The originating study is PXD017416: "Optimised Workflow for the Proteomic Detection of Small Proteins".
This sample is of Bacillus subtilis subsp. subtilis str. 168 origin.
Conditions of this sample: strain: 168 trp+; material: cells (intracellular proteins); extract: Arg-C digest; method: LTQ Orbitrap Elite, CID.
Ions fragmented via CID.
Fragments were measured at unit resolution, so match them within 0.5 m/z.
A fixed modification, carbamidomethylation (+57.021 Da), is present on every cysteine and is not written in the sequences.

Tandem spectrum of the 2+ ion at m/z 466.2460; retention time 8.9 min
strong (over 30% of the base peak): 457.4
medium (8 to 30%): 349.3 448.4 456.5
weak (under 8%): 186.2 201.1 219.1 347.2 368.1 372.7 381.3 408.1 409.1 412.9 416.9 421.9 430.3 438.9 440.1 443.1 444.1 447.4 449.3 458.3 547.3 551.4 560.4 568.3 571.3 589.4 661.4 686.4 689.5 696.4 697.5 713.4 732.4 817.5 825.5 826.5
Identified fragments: y2 +EA at 219.1; y3 +K at 347.2; y4 +T at 448.4; y5 +V at 547.3; y7 +AN at 732.4; b7 at 713.4; y2-H2O at 201.1; y4-H2O at 430.3; b4-NH3 at 368.1; b6-NH3 at 568.3; b8-NH3 at 825.5; prec-H2O^2+ at 457.4; b8-NH3 13C at 826.5
Likeliest peptide: QAANVTKEA
Est. probability: 0.99
Mods: none; Explained intensity: 60%; Backbone bonds with an ion: 5 of 8; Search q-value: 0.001; Source protein: Cold shock protein CspB (cspB, P32081); Measured neutral mass: 930.477 Da; Residues whose order the peaks leave open: Q1-A2, A3-N4, E8-A9